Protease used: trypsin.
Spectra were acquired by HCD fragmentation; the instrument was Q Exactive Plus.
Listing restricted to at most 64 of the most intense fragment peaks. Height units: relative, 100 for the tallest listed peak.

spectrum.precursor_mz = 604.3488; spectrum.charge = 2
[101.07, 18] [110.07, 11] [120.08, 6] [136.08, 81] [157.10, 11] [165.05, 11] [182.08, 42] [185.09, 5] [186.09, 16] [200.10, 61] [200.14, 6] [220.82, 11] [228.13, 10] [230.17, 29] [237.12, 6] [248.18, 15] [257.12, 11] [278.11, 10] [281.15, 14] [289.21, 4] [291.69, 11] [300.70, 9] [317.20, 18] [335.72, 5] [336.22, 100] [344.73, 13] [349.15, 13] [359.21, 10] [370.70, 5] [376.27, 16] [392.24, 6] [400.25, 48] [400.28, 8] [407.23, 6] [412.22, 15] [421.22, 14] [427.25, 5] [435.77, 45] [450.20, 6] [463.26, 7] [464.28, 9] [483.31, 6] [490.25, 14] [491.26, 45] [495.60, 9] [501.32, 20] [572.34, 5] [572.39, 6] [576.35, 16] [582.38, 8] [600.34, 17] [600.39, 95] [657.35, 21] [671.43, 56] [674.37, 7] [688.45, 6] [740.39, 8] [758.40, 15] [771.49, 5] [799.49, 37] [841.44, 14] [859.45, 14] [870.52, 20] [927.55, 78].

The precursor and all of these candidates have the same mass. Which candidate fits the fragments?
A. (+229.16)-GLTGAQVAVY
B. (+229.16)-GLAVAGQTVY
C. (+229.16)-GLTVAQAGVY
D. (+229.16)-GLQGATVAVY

C
Ion matches (b and y): 5 for A, 4 for B, 9 for C and 4 for D.

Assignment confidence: 99%
Peak assignments: immonium Q (101.07), immonium Y (136.08), y1+ (182.08), int AGV (228.13), tag ion (230.17), int QAG (257.12), y2+ (281.15), b2+ (400.28), b3-H2O+ (483.31), b3+ (501.32), a4+ (572.39), b4-H2O+ (582.38), b4+ (600.39), b5+ (671.43), a6+ (771.49), b6+ (799.49), b7+ (870.52), b8+ (927.55)